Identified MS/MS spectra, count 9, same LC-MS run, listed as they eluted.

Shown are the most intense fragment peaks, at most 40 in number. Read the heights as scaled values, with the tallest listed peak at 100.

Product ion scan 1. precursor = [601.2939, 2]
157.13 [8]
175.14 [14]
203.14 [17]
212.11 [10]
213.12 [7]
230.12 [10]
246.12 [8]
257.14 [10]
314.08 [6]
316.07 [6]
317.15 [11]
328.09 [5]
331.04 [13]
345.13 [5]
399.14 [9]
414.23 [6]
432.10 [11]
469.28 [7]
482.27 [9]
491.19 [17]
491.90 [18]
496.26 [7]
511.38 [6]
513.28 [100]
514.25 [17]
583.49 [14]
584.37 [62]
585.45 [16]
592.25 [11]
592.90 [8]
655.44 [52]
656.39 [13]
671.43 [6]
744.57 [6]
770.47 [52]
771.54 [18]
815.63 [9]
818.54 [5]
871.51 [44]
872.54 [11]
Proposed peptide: SDQTDAAPVAAR
Confidence in the match: confident
Marked peaks:
| m/z | ion |
|---|---|
| 513.28 | y5 |
| 584.37 | y6 |
| 655.44 | y7 |
| 770.47 | y8 |
| 871.51 | y9 |
| 771.54 | y8 iso1 |
| 203.14 | b2 |
| 514.25 | y5 iso1 |
| 585.45 | y6 iso1 |
| 175.14 | y1 |
| 331.04 | b3 |
| 656.39 | y7 iso1 |
| 592.25 | prec-H2O++ |
| 872.54 | y9 iso1 |
| 432.10 | b4 |
| 317.15 | y3 |
| 157.13 | y1-H2O |
| 246.12 | y2 |
| 496.26 | y5-NH3 |
| 414.23 | b4-H2O |
| 314.08 | b3-NH3 |
| 671.43 | b7-H2O |
| 328.09 | y7++ |

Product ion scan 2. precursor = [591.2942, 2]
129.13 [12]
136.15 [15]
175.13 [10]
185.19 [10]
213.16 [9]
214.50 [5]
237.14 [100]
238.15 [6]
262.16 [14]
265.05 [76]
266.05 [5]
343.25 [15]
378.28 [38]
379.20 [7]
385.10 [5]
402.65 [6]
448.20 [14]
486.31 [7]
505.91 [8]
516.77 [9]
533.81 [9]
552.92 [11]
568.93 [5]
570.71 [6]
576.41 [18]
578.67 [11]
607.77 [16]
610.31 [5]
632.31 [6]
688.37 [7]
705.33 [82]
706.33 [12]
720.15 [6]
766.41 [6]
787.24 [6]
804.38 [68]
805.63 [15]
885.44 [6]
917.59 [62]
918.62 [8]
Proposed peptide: TYLVEQGESR
Confidence in the match: confident
Marked peaks:
| m/z | ion |
|---|---|
| 237.14 | a2 |
| 705.33 | y6 |
| 265.05 | b2 |
| 804.38 | y7 |
| 917.59 | y8 |
| 378.28 | b3 |
| 576.41 | y5 |
| 136.15 | Imm-Y |
| 448.20 | y4 |
| 262.16 | y2 |
| 706.33 | y6 iso1 |
| 175.13 | y1 |
| 918.62 | y8 iso1 |
| 379.20 | b3 iso1 |
| 688.37 | y6-NH3 |
| 402.65 | y7++ |

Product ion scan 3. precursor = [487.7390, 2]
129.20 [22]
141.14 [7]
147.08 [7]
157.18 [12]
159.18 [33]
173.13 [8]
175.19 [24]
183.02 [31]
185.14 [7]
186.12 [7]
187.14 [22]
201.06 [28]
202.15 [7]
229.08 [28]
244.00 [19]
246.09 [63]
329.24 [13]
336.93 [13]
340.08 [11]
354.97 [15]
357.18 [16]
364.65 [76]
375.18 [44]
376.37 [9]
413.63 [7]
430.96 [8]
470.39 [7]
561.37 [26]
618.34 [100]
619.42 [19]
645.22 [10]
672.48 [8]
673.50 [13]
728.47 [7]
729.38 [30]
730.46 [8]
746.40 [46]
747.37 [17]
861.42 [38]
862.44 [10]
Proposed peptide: LDQGWEAR
Confidence in the match: confident
Marked peaks:
| m/z | ion |
|---|---|
| 618.34 | y5 |
| 246.09 | y2 |
| 746.40 | y6 |
| 375.18 | y3 |
| 861.42 | y7 |
| 159.18 | Imm-W |
| 729.38 | b6 |
| 201.06 | a2 |
| 229.08 | b2 |
| 561.37 | y4 |
| 175.19 | y1 |
| 619.42 | y5 iso1 |
| 747.37 | y6 iso1 |
| 357.18 | b3 |
| 329.24 | a3 |
| 157.18 | y1-H2O |
| 340.08 | b3-NH3 |
| 862.44 | y7 iso1 |
| 376.37 | y3 iso1 |
| 730.46 | b6 iso1 |
| 728.47 | y6-H2O |

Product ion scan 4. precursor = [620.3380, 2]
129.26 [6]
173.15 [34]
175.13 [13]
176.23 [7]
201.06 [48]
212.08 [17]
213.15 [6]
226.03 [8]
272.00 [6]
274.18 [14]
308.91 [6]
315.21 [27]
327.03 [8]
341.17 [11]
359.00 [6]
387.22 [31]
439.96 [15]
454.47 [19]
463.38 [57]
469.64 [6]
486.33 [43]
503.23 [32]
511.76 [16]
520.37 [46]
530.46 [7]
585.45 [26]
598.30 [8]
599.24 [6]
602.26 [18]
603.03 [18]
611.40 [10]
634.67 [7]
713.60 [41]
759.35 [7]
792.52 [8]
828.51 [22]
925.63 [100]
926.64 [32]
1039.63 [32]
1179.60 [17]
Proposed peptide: AENPDQVVLVR
Confidence in the match: confident
Marked peaks:
| m/z | ion |
|---|---|
| 925.63 | y8 |
| 463.38 | y8++ |
| 201.06 | b2 |
| 520.37 | y9++ |
| 486.33 | y4 |
| 713.60 | y6 |
| 173.15 | a2 |
| 926.64 | y8 iso1 |
| 1039.63 | y9 |
| 387.22 | y3 |
| 315.21 | b3 |
| 585.45 | y5 |
| 828.51 | y7 |
| 454.47 | y8-H2O++ |
| 511.76 | y9-H2O++ or y9-NH3++ |
| 274.18 | y2 |
| 175.13 | y1 |
| 611.40 | prec-H2O++ |

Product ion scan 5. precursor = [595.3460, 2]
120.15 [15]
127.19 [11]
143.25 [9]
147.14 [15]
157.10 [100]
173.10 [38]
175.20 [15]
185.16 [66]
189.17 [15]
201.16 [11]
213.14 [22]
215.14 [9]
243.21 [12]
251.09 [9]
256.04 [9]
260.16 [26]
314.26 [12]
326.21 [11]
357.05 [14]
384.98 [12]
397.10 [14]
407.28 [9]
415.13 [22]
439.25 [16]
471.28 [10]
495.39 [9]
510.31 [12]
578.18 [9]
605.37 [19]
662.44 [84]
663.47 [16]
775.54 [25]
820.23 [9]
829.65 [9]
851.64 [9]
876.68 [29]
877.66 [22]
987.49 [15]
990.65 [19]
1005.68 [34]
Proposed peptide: AIETLGPTFIK
Confidence in the match: confident
Marked peaks:
| m/z | ion |
|---|---|
| 157.10 | a2 |
| 662.44 | y6 |
| 185.16 | b2 |
| 1005.68 | y9 |
| 876.68 | y8 |
| 260.16 | y2 |
| 775.54 | y7 |
| 415.13 | b4 |
| 605.37 | y5 |
| 663.47 | y6 iso1 |
| 120.15 | Imm-F |
| 147.14 | y1 |
| 243.21 | y2-NH3 |
| 314.26 | b3 |
| 510.31 | b5-H2O |
| 407.28 | y3 |

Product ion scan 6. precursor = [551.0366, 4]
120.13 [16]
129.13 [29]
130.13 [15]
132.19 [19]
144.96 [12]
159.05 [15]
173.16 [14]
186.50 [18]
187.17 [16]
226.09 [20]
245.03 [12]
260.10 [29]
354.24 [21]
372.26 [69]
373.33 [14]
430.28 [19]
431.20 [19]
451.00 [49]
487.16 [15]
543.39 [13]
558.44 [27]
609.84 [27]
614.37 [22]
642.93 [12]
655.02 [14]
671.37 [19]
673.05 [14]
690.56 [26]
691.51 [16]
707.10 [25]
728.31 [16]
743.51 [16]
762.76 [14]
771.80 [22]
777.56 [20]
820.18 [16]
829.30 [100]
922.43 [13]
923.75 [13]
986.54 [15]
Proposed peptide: SGLTWDEANLKEWLADPKK
Confidence in the match: confident
Marked peaks:
| m/z | ion |
|---|---|
| 829.30 | y14++ |
| 372.26 | y3 |
| 129.13 | y1-H2O |
| 558.44 | y5 |
| 707.10 | y12++ |
| 771.80 | y13++ |
| 614.37 | y10++ |
| 354.24 | y3-H2O |
| 671.37 | y6 |
| 159.05 | Imm-W |
| 986.54 | y8 |
| 487.16 | y4 |
| 373.33 | y3 iso1 |
| 673.05 | b12++ |
| 922.43 | y15++ |
| 144.96 | b2 |

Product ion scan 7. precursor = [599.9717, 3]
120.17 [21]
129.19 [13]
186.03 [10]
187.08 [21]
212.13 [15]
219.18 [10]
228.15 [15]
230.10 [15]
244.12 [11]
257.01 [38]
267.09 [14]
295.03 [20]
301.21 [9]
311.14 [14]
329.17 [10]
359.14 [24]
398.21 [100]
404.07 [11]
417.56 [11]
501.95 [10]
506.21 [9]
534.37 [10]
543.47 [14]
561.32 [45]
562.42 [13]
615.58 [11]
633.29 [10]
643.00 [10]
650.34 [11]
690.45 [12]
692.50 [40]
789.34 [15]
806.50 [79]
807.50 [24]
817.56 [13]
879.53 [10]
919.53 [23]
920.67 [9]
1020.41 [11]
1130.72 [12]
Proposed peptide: AGQFFVGATLNMYPGPK
Confidence in the match: confident
Marked peaks:
| m/z | ion |
|---|---|
| 398.21 | y4 |
| 806.50 | y7 |
| 561.32 | y5 |
| 692.50 | y6 |
| 257.01 | b3 |
| 807.50 | y7 iso1 |
| 919.53 | y8 |
| 120.17 | Imm-F |
| 789.34 | y7-NH3 |
| 562.42 | y5 iso1 |
| 129.19 | b2 or y1-H2O |
| 817.56 | b16-H2O++ |
| 690.45 | b7-NH3 |
| 650.34 | b6 |
| 244.12 | y2 |
| 615.58 | y12-H2O++ |
| 1020.41 | y9 |
| 404.07 | b4 or y7++ |
| 879.53 | b9 |
| 633.29 | b6-NH3 |
| 501.95 | y9-H2O++ |
| 920.67 | y8 iso1 |
| 301.21 | y3 |

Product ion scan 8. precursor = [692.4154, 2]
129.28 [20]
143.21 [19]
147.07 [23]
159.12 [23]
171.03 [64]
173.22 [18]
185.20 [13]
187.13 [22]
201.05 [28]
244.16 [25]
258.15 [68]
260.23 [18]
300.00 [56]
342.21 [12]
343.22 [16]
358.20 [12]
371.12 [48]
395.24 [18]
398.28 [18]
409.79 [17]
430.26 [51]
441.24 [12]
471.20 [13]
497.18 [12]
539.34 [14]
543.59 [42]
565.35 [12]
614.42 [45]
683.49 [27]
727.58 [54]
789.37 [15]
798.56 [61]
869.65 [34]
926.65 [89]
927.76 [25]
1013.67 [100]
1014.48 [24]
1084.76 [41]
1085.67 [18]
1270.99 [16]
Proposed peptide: LGEASGAALALGLLK
Confidence in the match: confident
Marked peaks:
| m/z | ion |
|---|---|
| 1013.67 | y11 |
| 926.65 | y10 |
| 171.03 | b2 |
| 798.56 | y8 |
| 300.00 | b3 |
| 727.58 | y7 |
| 430.26 | y4 |
| 371.12 | b4 |
| 614.42 | y6 |
| 543.59 | y5 |
| 1084.76 | y12 |
| 869.65 | y9 |
| 683.49 | prec-H2O++ |
| 927.76 | y10 iso1 |
| 1014.48 | y11 iso1 |
| 147.07 | y1 |
| 143.21 | a2 |
| 1085.67 | y12 iso1 |
| 260.23 | y2 |
| 343.22 | a4 |
| 1270.99 | y14 |
| 497.18 | b6-H2O |

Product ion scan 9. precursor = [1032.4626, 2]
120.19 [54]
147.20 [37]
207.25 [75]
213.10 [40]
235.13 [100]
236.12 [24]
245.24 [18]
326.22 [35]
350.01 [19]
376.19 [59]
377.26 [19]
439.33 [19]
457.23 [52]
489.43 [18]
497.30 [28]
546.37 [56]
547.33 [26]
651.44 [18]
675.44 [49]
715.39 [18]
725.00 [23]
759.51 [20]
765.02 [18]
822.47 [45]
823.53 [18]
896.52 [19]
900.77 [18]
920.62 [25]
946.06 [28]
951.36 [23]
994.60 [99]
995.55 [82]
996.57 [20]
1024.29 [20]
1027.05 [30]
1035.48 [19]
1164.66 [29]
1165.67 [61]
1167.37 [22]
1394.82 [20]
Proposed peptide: SFFDSSNDGIGDFEGLTQK
Confidence in the match: confident
Marked peaks:
| m/z | ion |
|---|---|
| 235.13 | b2 |
| 994.60 | y9 |
| 207.25 | a2 |
| 376.19 | y3 |
| 546.37 | y5 |
| 120.19 | Imm-F |
| 675.44 | y6 |
| 822.47 | y7 |
| 147.20 | y1 |
| 1164.66 | y11 |
| 497.30 | b4 |
| 547.33 | y5 iso1 |
| 1024.29 | prec-NH3++ |
| 377.26 | y3 iso1 |
| 489.43 | y4 |
| 823.53 | y7 iso1 |

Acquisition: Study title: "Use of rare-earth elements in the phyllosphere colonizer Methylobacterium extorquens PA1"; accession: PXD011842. The biological source of the sample is Methylorubrum extorquens PA1. Sample conditions: strain: PA1; material: bacterial cells. Protease for the digest: trypsin. Acquired on Orbitrap Fusion with HCD. Fragments were measured at unit resolution, so match them within 0.5 m/z.